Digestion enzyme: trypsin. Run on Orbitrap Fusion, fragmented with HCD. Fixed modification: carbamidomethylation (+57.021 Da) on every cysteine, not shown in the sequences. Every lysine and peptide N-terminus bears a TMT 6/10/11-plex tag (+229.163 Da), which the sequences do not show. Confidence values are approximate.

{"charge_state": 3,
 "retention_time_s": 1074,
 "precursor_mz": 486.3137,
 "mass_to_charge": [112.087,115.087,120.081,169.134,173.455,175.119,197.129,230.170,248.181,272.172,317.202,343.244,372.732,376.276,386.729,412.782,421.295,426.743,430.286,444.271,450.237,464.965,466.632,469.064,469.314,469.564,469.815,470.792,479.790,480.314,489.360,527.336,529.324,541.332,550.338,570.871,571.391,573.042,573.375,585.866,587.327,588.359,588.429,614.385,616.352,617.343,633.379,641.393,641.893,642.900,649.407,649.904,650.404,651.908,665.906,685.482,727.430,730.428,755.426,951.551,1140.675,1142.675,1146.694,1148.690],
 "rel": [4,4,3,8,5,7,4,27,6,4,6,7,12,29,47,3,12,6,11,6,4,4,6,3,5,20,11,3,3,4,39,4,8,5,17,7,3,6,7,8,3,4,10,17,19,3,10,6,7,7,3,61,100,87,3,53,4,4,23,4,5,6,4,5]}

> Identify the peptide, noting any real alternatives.
SIGERPVLK
P(correct): 0.99

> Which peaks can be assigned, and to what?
{"y4": 685.482, "b5^2+": 386.729, "y2": 489.360, "y1": 376.276, "cleaved tag": 230.170, "b5-NH3": 755.426, "b4": 616.352, "y5^2+": 421.295, "b2": 430.286, "y3": 588.429, "y8^2+": 570.871, "y4^2+": 343.244, "b6-NH3^2+": 426.743, "b1": 317.202, "b8^2+": 541.332, "precursor-H2O^3+": 480.314, "a4": 588.359, "immonium R-NH3": 112.087, "b7-NH3": 951.551, "y5-NH3^2+": 412.782}

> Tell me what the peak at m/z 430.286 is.
m/z 430.286 is identified as b2, representing the first 2 residues (SI), charge 1+.

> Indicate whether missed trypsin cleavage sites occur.
No site was missed.

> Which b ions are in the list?
b1, b2, b4, b5 and b8.

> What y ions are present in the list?
y1, y2, y3, y4, y5 and y8.